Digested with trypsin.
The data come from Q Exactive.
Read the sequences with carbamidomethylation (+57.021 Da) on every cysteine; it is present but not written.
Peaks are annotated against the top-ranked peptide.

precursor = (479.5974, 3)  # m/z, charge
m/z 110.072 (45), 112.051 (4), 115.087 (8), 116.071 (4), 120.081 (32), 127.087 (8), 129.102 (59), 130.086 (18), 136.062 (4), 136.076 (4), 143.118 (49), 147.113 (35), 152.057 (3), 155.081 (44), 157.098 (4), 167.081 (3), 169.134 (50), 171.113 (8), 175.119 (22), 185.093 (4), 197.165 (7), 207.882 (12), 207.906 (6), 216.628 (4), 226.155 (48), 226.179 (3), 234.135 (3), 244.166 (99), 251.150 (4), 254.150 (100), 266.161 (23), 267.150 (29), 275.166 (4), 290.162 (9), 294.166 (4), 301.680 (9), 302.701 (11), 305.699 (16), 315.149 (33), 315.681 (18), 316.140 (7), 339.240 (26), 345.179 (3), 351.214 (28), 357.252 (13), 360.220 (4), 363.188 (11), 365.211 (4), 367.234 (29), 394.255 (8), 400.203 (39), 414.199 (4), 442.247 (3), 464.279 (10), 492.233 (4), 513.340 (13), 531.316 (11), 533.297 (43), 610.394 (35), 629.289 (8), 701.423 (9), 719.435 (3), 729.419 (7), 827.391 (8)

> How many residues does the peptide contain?
A total of 13 residues.

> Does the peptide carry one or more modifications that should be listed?
Yes, the peptide has phosphorylation on S5.

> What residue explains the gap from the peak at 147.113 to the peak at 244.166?
They sit 97.053 apart, and that matches proline (P) (residue mass 97.053).

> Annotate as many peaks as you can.
imm(H) 110.072
y1-H2O 129.102
y1-NH3 130.086
a2 143.118
y1 147.113
b2 171.113
y2-H2O 226.155
y2 244.166
int. VPG 254.150
b5-H3PO4 2+ 267.150
b3-H2O 290.162
y6 2+ 305.699
b6-H3PO4 2+ 315.681
b5 2+ 316.140
y3-H2O 339.240
y3 357.252
b7-H3PO4 2+ 365.211
int. PGVL 367.234
b7 2+ 414.199
b9-H3PO4 2+ 442.247
y5 513.340
b5-H3PO4 533.297
y6 610.394
b7-H3PO4 729.419
b7 827.391

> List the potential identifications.
GLHRS[Phospho]PVPGVLPK
ID confidence: 99%

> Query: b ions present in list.
b2, b5 and b7.

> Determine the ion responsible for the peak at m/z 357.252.
That's y3 at m/z 357.252, in other words the last 3 residues (LPK), charge 1+.

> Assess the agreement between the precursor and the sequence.
The m/z should be 479.5973 in theory, so the error is +0.2 ppm.

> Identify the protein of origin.
Uncharacterized protein (NCU05543, Q7S720), residues 133 to 145.